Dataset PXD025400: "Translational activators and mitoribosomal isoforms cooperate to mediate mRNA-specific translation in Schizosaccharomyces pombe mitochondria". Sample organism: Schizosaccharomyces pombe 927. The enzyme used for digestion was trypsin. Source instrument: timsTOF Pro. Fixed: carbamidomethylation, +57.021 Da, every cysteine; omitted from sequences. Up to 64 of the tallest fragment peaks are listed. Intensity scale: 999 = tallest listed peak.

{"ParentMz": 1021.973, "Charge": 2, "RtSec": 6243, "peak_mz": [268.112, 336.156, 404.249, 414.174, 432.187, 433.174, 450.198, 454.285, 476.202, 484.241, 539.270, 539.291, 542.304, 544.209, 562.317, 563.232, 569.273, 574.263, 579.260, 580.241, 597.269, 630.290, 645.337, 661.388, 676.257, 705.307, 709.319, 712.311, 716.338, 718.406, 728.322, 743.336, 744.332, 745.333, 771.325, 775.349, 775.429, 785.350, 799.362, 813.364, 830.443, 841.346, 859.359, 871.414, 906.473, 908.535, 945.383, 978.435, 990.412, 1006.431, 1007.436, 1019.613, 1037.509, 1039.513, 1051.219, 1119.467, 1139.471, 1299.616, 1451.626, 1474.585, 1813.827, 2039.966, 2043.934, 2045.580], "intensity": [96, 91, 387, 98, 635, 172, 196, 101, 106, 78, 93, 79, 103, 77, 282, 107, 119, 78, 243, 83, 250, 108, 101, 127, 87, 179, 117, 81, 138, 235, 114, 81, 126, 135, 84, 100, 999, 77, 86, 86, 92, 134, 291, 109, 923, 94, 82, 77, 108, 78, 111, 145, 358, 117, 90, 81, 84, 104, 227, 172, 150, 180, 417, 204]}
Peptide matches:
  NSTFFFDFMMGGVSAAVSK, very strong, 99%
Molecular formula: C93H135N21O27S2
Theoretical neutral mass: 2041.9278 Da
Backbone bonds with an ion: 11 of 18
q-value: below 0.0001
Protein: ADP,ATP carrier protein (anc1, Q09188)
Location: 24-42
Neutral mass: 2041.931 Da
Order not shown by the fragments: N1-F4, S14-A15, A16-K19
Fragment ions:
336.156,int(STF)
404.249,y4
432.187,b4-H2O
433.174,b4-NH3
450.198,b4
562.317,y6
569.273,a5
579.260,b5-H2O
580.241,b5-NH3
597.269,b5
661.388,y7
716.338,a6
718.406,y8
744.332,b6
775.429,y9
841.346,b7-H2O
859.359,b7
906.473,y10
978.435,a8
1006.431,b8
1037.509,y11
1119.467,b9-H2O
1299.616,y13